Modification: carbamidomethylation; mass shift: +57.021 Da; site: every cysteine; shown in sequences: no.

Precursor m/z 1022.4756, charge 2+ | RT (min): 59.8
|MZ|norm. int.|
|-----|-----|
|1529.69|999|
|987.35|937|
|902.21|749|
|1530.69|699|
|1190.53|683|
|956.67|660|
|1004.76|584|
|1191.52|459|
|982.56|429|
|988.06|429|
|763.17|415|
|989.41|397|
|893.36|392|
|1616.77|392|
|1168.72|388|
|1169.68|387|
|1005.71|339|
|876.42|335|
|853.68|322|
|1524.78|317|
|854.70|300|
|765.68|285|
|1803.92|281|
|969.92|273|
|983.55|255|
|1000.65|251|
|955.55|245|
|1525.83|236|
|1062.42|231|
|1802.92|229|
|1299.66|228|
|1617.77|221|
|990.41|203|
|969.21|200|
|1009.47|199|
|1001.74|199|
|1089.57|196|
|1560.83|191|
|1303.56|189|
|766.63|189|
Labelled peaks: 765.68 (y13++); 902.21 (y15++); 1000.65 (b8-NH3); 1001.74 (b8-NH3 isotope); 1009.47 (y9-H2O); 1190.53 (y10); 1191.52 (y10 isotope); 1303.56 (y11); 1529.69 (y13); 1530.69 (y13 isotope); 1616.77 (y14); 1617.77 (y14 isotope); 1802.92 (y15); 1803.92 (y15 isotope)
Likeliest peptide: IQWSPEIYAEDSGEYTR
Estimated probability: 75%
Lower-ranked matches: something else, probability 25%
Neutral mass: 2042.937 Da

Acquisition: Sampled organism(s): Mus musculus. Sample details: run type: fraction series; material: brain; extract: whole proteome, in-gel tryptic digest; fraction: 4. enzyme=trypsin. The instrument was LTQ Orbitrap, and the fragmentation method was CID. MS2 resolution: low (0.5 m/z tolerance).